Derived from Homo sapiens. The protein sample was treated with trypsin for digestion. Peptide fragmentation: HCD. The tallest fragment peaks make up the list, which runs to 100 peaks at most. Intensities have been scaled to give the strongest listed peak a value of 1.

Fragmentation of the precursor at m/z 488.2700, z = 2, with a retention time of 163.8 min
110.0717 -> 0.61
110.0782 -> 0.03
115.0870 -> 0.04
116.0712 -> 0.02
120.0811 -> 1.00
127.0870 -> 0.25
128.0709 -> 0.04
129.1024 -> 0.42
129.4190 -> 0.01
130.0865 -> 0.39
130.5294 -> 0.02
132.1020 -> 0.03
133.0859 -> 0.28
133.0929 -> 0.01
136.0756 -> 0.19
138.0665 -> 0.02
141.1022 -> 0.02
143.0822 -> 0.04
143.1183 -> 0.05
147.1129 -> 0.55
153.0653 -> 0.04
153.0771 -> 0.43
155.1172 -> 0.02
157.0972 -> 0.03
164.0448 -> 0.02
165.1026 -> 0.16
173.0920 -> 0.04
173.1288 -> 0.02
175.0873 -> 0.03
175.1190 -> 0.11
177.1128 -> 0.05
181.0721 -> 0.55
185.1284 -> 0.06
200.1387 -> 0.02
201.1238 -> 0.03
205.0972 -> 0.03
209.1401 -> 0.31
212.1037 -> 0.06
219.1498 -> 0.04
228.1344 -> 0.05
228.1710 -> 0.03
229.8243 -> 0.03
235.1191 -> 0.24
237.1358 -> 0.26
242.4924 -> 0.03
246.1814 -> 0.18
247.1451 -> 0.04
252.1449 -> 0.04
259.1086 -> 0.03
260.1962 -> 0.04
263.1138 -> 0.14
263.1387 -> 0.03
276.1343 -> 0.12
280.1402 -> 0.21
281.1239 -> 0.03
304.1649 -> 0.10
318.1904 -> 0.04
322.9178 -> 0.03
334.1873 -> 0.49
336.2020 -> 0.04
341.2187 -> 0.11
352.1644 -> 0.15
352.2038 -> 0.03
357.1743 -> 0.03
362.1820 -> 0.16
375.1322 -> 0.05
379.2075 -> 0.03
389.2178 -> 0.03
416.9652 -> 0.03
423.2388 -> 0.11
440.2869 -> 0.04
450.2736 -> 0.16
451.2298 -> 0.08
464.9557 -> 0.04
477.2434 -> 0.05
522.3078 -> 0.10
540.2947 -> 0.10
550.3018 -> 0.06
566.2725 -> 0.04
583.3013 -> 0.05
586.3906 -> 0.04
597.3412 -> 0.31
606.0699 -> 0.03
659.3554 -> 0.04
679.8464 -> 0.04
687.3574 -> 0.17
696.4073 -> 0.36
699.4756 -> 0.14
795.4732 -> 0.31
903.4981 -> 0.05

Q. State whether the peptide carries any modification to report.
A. Yes, the peptide carries carbamylation on the N-terminus.

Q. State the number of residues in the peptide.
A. 8 residues in total.

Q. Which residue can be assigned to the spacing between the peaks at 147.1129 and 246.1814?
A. For a gap of 99.0685, the match is valine (V), with residue mass 99.0684.

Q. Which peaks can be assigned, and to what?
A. y1 = 147.1129; y2 = 246.1814; y4 = 450.2736; y5 = 597.3412; y6 = 696.4073; y7 = 795.4732; b1 = 181.0721; b2 = 280.1402; b3 = 379.2075; b5 = 583.3013; y1-18 = 129.1024; y1-17 = 130.0865; y2-18 = 228.1710; a1 = 153.0771; a2 = 252.1449; int. FG = 205.0972; int. VF-28 = 219.1498; int. VF = 247.1451; int. VFG = 304.1649; int. FGF = 352.1644; imm. H = 110.0717; imm. F = 120.0811

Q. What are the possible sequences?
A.
  [Carbamyl]-HVVFGFVK: 0.90

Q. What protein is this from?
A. E3 SUMO-protein ligase RanBP2 (RANBP2, P49792), residues 3186 to 3193.

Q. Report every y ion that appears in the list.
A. y1, y2, y4, y5, y6 and y7.

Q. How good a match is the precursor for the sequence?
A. Expected m/z 488.2742; deviation -8.5 ppm.

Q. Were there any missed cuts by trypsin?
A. It has none.